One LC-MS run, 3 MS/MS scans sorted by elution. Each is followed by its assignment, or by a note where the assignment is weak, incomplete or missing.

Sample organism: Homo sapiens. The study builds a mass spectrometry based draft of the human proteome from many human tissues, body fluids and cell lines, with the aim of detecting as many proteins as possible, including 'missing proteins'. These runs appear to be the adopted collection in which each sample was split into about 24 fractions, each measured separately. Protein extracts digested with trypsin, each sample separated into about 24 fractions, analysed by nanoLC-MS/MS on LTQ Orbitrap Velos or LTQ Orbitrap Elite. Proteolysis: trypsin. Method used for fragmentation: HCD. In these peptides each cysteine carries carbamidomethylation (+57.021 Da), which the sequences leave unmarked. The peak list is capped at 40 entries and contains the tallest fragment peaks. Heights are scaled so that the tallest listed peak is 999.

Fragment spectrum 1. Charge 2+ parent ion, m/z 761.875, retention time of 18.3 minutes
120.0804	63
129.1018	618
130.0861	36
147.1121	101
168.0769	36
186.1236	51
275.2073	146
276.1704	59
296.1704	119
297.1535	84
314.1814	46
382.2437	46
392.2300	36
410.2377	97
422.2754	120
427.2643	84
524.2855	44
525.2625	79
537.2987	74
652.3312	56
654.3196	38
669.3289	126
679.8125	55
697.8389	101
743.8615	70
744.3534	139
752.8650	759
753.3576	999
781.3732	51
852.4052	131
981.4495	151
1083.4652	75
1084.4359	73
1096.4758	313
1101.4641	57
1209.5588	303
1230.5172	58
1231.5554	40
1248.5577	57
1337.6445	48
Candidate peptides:
1) QGKLDEAEDDFKK (secure)
Modified residues: none
Share of listed intensity explained: 92%
Bonds covered: 12 of 12
Protein: DnaJ homolog subfamily C member 3 (DNAJC3, Q13217)
Protein positions: 118-130
Order taken from the database: none
Matched peaks: immonium F 120.0804; y1-H2O 129.1018; y1-NH3 130.0861; y1 147.1121; b2-H2O 168.0769; int. GK 186.1236; y2 275.2073; int. FK 276.1704; b3-H2O 296.1704; b3-NH3 297.1535; b3 314.1814; b4-NH3 410.2377; y3 422.2754; b4 427.2643; b5-H2O 524.2855; b5-NH3 525.2625; y4 537.2987; y5 652.3312; y11²⁺ 669.3289; b12-H2O²⁺ 679.8125; y12²⁺ 697.8389; p-H2O²⁺ 752.8650; p-NH3²⁺ 753.3576; y6 781.3732; y7 852.4052; y8 981.4495; b10-H2O 1083.4652; b10-NH3 1084.4359; y9 1096.4758; b10 1101.4641; y10 1209.5588; b11-H2O 1230.5172; y11 1337.6445

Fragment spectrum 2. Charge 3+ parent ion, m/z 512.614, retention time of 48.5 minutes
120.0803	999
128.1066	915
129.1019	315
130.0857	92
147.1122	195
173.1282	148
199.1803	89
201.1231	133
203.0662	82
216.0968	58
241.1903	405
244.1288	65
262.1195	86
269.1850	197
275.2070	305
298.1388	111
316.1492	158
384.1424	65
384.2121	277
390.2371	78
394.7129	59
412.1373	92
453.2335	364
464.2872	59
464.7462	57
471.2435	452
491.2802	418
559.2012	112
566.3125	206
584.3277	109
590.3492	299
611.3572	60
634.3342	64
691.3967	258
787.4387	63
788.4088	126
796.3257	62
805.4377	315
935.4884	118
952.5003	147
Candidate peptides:
1) [Acetyl]-IIDSLFNTVTDKK (secure)
Modified residues: acetylation on the N-terminus
Share of listed intensity explained: 92%
Bonds covered: 11 of 12
Protein: UDP-glucose 6-dehydrogenase (UGDH, O60701)
Protein positions: 318-330
Order taken from the database: I1-I2
Matched peaks: immonium F 120.0803; a1 128.1066; y1-H2O 129.1019; y1-NH3 130.0857; y1 147.1122; int. SL-CO 173.1282; int. SL 201.1231; int. DS 203.0662; int. NT 216.0968; a2 241.1903; int. DK 244.1288; int. FN 262.1195; b2 269.1850; y2 275.2070; int. IDS-H2O 298.1388; int. IDS 316.1492; b3 384.2121; y3 390.2371; y7-NH3²⁺ 394.7129; b4-H2O 453.2335; b4 471.2435; y4 491.2802; b5-H2O 566.3125; b5 584.3277; y5 590.3492; y11²⁺ 634.3342; y6 691.3967; y7-NH3 788.4088; y7 805.4377; y8-NH3 935.4884; y8 952.5003

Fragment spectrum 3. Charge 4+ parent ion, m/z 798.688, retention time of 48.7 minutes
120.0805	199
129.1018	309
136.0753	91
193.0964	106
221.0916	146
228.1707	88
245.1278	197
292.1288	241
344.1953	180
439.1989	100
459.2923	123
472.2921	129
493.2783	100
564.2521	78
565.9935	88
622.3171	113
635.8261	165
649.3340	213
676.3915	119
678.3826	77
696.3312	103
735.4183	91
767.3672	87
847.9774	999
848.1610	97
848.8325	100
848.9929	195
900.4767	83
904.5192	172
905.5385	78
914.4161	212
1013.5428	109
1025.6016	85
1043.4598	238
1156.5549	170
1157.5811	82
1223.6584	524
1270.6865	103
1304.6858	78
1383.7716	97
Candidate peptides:
1) LKEFMPPGLQELIPFVKPAPIEQEPSKK with an M+1 precursor (favoured)
2) LKEFMPPGLQ[Deamidated]ELIPFVKPAPIEQEPSKK (outside chance)
A deamidated peptide is hard to tell from a heavier isotope of the unmodified one.
Protein: Serine--tRNA ligase, cytoplasmic (SARS1, P49591)
Protein positions: 456-483
Matched peaks (top candidate): immonium F 120.0805; y1-H2O 129.1018; int. VK 228.1707; int. PF 245.1278; int. PFV 344.1953; y4 459.2923; int. PFVK 472.2921; int. PPGLQ 493.2783; int. PPGLQE 622.3171; b11²⁺ 635.8261; b5 649.3340; y12²⁺ 676.3915; y15²⁺ 847.9774; y23³⁺ 848.1610; b8 900.4767; y16²⁺ 904.5192; b9 1013.5428; y18²⁺ 1025.6016; y11 1223.6584